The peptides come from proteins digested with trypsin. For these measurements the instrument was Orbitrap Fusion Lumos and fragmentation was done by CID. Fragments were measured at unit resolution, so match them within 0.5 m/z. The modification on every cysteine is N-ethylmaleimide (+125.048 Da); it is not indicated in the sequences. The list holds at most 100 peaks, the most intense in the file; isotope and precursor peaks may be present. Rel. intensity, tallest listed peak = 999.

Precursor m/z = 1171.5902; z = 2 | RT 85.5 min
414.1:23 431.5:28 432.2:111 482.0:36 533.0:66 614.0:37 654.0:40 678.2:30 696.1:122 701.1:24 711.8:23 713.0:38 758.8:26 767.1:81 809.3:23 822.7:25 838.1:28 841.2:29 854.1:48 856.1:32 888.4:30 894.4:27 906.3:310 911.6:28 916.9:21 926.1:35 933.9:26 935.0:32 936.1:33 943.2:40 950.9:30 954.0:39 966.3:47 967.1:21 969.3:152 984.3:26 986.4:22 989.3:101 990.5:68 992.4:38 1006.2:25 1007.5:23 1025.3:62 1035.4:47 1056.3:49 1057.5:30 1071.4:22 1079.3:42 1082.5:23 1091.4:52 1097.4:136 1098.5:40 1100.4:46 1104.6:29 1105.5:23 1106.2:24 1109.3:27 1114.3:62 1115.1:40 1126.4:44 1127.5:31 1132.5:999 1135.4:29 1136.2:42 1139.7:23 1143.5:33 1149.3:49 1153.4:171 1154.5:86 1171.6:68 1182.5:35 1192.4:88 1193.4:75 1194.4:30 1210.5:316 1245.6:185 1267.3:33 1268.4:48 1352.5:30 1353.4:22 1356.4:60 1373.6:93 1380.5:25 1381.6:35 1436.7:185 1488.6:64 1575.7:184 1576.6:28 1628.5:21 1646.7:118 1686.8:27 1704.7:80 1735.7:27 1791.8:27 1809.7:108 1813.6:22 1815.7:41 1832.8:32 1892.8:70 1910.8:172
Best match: LPEGLQESDQLPEPIYTPSTK, probability 0.99
Elemental formula: C104H164N24O37
Explained intensity: 60%
Bond coverage: 13 of 20
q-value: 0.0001
Precursor neutral mass: 2341.166 Da
Order not shown by the fragments: L1-L5, P18-K21
Peak annotations: 414.1 y4-18 | 432.2 y4 | 533.0 y5 | 696.1 y6 | 767.1 b7 | 809.3 y7 | 888.4 y8-18 | 906.3 y8 | 969.3 b9 | 1035.4 y9 | 1079.3 b10-18 | 1097.4 b10 | 1098.5 b10+i | 1132.5 y10 | 1192.4 b11-18 | 1210.5 b11 | 1245.6 y11 | 1373.6 y12 | 1436.7 b13 | 1488.6 y13 | 1575.7 y14 | 1576.6 y14+i | 1646.7 b15 | 1686.8 y15-18 | 1704.7 y15 | 1791.8 b16-18 | 1809.7 b16 | 1815.7 y16-17 | 1832.8 y16 | 1892.8 b17-18 | 1910.8 b17